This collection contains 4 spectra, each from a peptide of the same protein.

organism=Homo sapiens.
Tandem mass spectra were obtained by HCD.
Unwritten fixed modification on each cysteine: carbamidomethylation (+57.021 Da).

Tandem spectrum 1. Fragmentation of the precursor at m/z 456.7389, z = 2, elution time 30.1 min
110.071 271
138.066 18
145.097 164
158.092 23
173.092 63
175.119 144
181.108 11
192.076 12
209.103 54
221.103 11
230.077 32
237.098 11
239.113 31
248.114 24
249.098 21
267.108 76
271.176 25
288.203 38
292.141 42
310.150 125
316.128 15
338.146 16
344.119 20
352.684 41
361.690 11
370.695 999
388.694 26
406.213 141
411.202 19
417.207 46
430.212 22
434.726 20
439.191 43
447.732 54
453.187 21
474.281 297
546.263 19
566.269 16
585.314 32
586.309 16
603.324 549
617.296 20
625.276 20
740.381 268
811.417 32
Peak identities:
370.695	y5++
603.324	y4
474.281	y3
110.071	imm. H
740.381	y5
145.097	a2
175.119	y1
406.213	y6++
310.150	b3
267.108	HE internal
173.092	b2
209.103	AH internal
447.732	precursor-H2O++
439.191	b4
292.141	b3-H2O
288.203	y2
811.417	y6
585.314	y4-H2O
239.113	HE-CO internal
271.176	y2-NH3
158.092	y1-NH3
249.098	HE-H2O internal
453.187	HEW internal
625.276	b5
338.146	AHE internal
566.269	HEWI internal
316.128	EW internal
181.108	AH-CO internal
361.690	y5-H2O++
Candidate peptides:
  TAHEWIR, 99%

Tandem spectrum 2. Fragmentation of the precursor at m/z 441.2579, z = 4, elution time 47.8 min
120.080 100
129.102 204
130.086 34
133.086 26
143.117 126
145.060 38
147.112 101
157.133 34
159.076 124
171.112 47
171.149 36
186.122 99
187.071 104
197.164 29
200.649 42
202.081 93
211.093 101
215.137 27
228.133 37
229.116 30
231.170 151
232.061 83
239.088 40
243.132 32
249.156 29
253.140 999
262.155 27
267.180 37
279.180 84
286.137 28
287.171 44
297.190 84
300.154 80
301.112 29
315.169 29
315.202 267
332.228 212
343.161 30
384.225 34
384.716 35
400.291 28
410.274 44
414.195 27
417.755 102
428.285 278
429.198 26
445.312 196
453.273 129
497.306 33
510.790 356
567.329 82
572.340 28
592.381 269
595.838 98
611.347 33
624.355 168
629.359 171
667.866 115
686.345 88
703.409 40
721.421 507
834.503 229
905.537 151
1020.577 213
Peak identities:
721.421	y6
510.790	y9++
428.285	b4
592.381	y5
315.202	b3
834.503	y7
1020.577	y9
332.228	y3
129.102	y1-H2O
445.312	y4
629.359	b7
624.355	y12++
905.537	y8
453.273	y8++
143.117	GL-CO internal
159.076	DA-CO internal
667.866	y13++
187.071	DA internal
417.755	y7++
147.112	y1
120.080	imm. F
186.122	GK internal
595.838	y11++
202.081	SGG internal
297.190	b3-H2O
567.329	y10++
300.154	LDA internal
171.112	GL internal
410.274	b4-H2O
703.409	y6-H2O
145.060	SG internal
228.133	GGL internal
130.086	y1-NH3
497.306	b5-H2O
611.347	b7-H2O
243.132	LE internal
229.116	LD internal
343.161	GGLD internal
249.156	b5-H2O++
400.291	a4
286.137	GLD internal
572.340	b6
215.137	LE-CO internal
429.198	DALE internal
Candidate peptides:
  KSVISGGLDALEFIGKK, 99%

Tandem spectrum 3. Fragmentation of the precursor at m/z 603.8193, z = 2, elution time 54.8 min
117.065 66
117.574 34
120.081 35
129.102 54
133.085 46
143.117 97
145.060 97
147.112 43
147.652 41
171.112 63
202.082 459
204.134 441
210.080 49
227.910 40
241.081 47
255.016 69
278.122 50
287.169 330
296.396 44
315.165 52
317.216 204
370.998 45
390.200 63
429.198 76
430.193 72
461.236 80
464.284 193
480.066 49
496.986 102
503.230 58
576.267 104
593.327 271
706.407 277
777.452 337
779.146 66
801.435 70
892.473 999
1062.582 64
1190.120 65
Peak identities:
892.473	y8
202.082	b3
204.134	y2
777.452	y7
287.169	a4
706.407	y6
593.327	y5
317.216	y3
464.284	y4
145.060	b2
143.117	GL-CO internal
461.236	ALEF internal
429.198	DALE internal
430.193	b5
117.065	a2
1062.582	y10
171.112	GL internal
390.200	LEF internal
129.102	y1-H2O
315.165	b4
147.112	y1
120.081	imm. F
Candidate peptides:
  SGGLDALEFIGK, 99%

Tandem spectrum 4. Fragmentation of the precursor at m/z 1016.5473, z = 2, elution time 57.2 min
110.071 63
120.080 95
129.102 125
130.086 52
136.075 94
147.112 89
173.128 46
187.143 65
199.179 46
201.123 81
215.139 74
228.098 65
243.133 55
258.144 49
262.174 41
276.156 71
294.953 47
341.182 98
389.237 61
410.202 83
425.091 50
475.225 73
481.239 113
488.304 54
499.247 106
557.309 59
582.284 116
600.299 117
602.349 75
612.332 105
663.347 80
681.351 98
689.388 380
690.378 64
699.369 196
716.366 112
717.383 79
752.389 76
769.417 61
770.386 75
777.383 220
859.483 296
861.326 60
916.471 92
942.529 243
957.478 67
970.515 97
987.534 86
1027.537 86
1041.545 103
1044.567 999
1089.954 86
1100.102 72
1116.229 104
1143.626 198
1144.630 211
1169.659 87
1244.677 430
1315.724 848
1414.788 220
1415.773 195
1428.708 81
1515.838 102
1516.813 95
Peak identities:
1044.567	y10
1315.724	y13
1244.677	y12
689.388	y6
859.483	y8
1414.788	y14
1144.630	y11 M+1
1143.626	y11
699.369	b8-H2O
129.102	y1-H2O
600.299	b7-H2O
499.247	b6-H2O
1515.838	y15
341.182	b4-H2O
970.515	b11-H2O
147.112	y1
1027.537	b12-H2O
987.534	y9
201.123	b2
717.383	b8
602.349	y5
215.139	IE-CO internal
276.156	y2
389.237	y3
243.133	IE internal
488.304	y4
130.086	y1-NH3
258.144	y2-H2O
173.128	a2
Candidate peptides:
  LSSASATVATVGQGISNVIEK, 99%

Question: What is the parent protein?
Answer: Protein FAM114A2 (FAM114A2, Q9NRY5).

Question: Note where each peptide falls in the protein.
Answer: LSSASATVATVGQGISNVIEK (93-113), KSVISGGLDALEFIGKK (167-183), SGGLDALEFIGK (171-182), TAHEWIR (335-341).

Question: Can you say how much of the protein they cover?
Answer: Of 505 residues, they cover 45 (9%).